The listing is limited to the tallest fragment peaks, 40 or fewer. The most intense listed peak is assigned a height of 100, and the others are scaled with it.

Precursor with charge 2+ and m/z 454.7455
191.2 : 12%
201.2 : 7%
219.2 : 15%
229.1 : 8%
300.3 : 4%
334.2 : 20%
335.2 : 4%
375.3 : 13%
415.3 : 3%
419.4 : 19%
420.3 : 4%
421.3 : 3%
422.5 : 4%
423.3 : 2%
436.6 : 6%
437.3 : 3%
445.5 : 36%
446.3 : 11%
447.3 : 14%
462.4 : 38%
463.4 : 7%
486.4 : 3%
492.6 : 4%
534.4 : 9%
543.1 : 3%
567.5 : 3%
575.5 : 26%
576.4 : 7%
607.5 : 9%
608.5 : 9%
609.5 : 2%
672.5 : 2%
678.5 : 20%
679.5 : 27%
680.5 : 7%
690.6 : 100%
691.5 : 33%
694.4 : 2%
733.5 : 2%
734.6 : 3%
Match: AFDLSSLR
Match probability: 99%
Modified residues: none
Formula: C40H65N11O13
Calculated monoisotopic mass: 907.4763 Da
Share of listed intensity explained: 71%
Backbone bonds with an ion: 5 of 7
Observed mass: 907.476 Da
Fragment ions: 191.2 a(2)+, 201.2 b(2)-H2O+, 219.2 b(2)+, 334.2 b(3)+, 375.3 y(3)+, 419.4 y(7)++ or a(4)+, 445.5 prec-H2O++, 447.3 b(4)+, 462.4 y(4)+, 463.4 y(4)+ isotope, 534.4 b(5)+, 575.5 y(5)+, 576.4 y(5)+ isotope, 672.5 y(6)-H2O+, 690.6 y(6)+, 691.5 y(6)+ isotope, 734.6 b(7)+

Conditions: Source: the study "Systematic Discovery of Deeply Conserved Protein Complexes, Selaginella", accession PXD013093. This one is from Selaginella moellendorffii. Sample conditions: run type: fraction series; material: green tissue; extract: native protein extract, size exclusion chromatography; fraction: SEC fraction 26. Proteolysis: trypsin. Analysis was carried out on Orbitrap Fusion Lumos. The fragment scans are low resolution (about ±0.5 m/z).